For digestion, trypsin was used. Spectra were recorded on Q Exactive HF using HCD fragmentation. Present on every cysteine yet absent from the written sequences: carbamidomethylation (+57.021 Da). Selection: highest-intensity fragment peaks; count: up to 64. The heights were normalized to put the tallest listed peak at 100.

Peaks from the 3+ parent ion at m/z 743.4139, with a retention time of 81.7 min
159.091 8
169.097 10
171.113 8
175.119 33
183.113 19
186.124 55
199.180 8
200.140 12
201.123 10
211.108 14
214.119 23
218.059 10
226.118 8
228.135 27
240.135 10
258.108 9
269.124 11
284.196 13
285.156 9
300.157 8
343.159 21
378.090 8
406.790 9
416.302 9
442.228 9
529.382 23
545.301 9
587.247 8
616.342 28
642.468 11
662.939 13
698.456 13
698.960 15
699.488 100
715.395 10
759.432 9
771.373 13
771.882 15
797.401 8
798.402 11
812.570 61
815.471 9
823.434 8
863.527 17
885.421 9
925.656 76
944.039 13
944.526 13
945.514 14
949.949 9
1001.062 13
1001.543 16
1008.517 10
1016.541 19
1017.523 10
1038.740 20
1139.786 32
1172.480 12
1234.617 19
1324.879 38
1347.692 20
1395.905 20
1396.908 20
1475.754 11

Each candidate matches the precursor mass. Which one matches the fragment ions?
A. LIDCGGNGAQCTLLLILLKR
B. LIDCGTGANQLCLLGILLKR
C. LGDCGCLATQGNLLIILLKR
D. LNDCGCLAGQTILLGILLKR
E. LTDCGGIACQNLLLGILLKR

D fits best. Matched b and y ions stand at 5 for A, 9 for B, 6 for C, 18 for D and 9 for E.

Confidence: secure
Peaks accounted for: 171.113 = internal LG, 175.119 = y_1, 200.140 = a_2, 211.108 = b_2-NH3, 218.059 = internal CG, 228.135 = b_2, 284.196 = internal LLG, 343.159 = b_3, 378.090 = internal CGC, 406.790 = y_7++, 416.302 = y_3, 529.382 = y_4, 642.468 = y_5, 662.939 = y_12++, 698.456 = y_13++, 698.960 = y_13++ 13C, 699.488 = y_6, 812.570 = y_7, 863.527 = y_16++, 925.656 = y_8, 1001.062 = y_18++, 1038.740 = y_9, 1139.786 = y_10, 1172.480 = b_11-H2O, 1324.879 = y_12, 1395.905 = y_13, 1396.908 = y_13 13C